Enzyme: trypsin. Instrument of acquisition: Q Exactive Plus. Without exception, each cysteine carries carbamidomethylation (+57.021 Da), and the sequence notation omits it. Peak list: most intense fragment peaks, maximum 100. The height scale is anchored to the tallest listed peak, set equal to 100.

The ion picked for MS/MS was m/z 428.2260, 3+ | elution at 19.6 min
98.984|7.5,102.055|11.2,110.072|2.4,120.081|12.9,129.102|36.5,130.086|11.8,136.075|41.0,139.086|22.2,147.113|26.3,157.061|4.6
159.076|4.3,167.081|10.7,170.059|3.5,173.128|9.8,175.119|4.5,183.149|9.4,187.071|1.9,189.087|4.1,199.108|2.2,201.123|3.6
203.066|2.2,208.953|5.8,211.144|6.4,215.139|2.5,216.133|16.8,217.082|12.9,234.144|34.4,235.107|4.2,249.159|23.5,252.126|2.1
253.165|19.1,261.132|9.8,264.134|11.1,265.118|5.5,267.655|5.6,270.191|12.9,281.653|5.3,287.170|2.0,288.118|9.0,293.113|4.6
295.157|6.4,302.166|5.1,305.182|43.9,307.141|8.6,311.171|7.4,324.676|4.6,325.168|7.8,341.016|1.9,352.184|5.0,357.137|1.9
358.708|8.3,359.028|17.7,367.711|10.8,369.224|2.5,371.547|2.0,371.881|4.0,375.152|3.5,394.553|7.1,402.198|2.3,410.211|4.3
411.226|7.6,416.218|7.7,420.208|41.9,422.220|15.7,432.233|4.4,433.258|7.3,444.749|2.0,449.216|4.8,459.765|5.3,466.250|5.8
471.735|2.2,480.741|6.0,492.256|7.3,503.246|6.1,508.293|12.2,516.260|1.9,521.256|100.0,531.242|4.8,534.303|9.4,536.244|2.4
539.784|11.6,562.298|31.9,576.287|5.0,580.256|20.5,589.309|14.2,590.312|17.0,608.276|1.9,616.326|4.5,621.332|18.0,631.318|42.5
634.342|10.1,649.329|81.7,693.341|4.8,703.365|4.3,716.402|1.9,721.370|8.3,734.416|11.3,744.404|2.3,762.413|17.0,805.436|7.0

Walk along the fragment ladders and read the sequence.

The precursor m/z of 428.2260 at charge 3+ translates to a neutral mass of 1281.656 Da.

Series: y; read from: C-terminus; start: water plus a proton (19.018):
y1 147.113: +128.095 = K
y2 234.144: +87.031 = S
y3 305.182: +71.038 = A
y4 420.208: +115.026 = D
y5 521.256: +101.048 = T
y6 634.342: +113.086 = L/I
y7 721.370: +87.028 = S
The gap from the last y ion to the whole peptide (MH+) is 561.29, which corresponds to residues left unassigned

b series, N-terminal end first, starting from the mass of a proton (1.007):
b2 270.191: +269.184 = tentatively L/I + R, order unknown
b3 433.258: +163.067 = Y
b4 562.298: +129.040 = E
b5 649.329: +87.031 = S
b6 762.413: +113.084 = L/I

The steps fix <gap 269.184>YESLTDASK, where a mass stands for residues that they leave open. Leu and Ile weigh the same, so both are written L.

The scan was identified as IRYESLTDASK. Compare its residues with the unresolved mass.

269.184 Da is IR, whose residues add up to 269.185.
Calculated mass 1281.656 Da; observed 1281.656 Da.

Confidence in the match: almost certain
Ions assigned: 102.055 imm. E; 129.102 y1-H2O; 130.086 y1-NH3; 136.075 imm. Y; 147.113 y1; 159.076 int AS; 173.128 int SL-CO; 187.071 int DA; 189.087 int ES-CO; 201.123 int SL; 215.139 int LT; 216.133 y2-H2O; 217.082 int ES; 234.144 y2; 252.126 y5-H2O^2; 253.165 b2-NH3; 261.132 y5^2; 265.118 int YE-CO; 270.191 b2; 281.653 b4^2; 287.170 y3-H2O; 288.118 int TDA; 293.113 int YE; 305.182 y3; 325.168 b5^2; 352.184 y7-H2O^2; 375.152 int TDAS; 402.198 y4-H2O; 420.208 y4; 422.220 prec-H2O^3; 432.233 b7^2; 433.258 b3; 449.216 int RYE; 480.741 b8-H2O^2; 503.246 y5-H2O; 516.260 b9-H2O^2; 521.256 y5; 534.303 a4; 536.244 int RYES; 562.298 b4; 576.287 y10-H2O^2; 616.326 y6-H2O; 621.332 a5; 631.318 b5-H2O; 634.342 y6; 649.329 b5; 703.365 y7-H2O; 721.370 y7; 734.416 a6; 744.404 b6-H2O; 762.413 b6